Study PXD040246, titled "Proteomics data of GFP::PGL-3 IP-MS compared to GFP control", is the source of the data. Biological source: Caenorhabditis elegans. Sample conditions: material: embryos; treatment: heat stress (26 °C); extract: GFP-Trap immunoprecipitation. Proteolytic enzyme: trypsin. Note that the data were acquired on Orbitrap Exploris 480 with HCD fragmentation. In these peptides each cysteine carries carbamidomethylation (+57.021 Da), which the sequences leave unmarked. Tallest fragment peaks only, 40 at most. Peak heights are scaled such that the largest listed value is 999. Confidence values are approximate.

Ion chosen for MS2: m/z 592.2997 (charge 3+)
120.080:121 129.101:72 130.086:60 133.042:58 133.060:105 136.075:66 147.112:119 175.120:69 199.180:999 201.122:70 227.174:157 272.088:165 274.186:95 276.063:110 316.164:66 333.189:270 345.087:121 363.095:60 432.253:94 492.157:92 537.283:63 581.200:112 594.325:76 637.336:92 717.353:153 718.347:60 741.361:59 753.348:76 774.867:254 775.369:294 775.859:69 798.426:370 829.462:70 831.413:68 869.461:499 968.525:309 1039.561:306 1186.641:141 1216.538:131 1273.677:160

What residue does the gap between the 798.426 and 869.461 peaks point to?
Measured gap 71.035 versus residue mass 71.037: a match to alanine (A).

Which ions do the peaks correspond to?
147.11 = y1, 333.19 = y2, 798.43 = y6, 869.46 = y7, 968.53 = y8, 1039.56 = y9, 1186.64 = y10, 1273.68 = y11, 637.34 = y11++, 717.35 = y12++, 774.87 = y13++, 831.41 = y14++, 227.17 = b2, 129.10 = y1-H2O, 130.09 = y1-NH3, 316.16 = y2-NH3, 199.18 = a2, 276.06 = DC internal, 345.09 = DCS-H2O internal, 363.10 = DCS internal, 120.08 = imm(F), 133.04 = imm(C(cam)), 775.37 = y13++ iso1

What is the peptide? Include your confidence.
IIDCSFAVAPRPDWK, probability 90%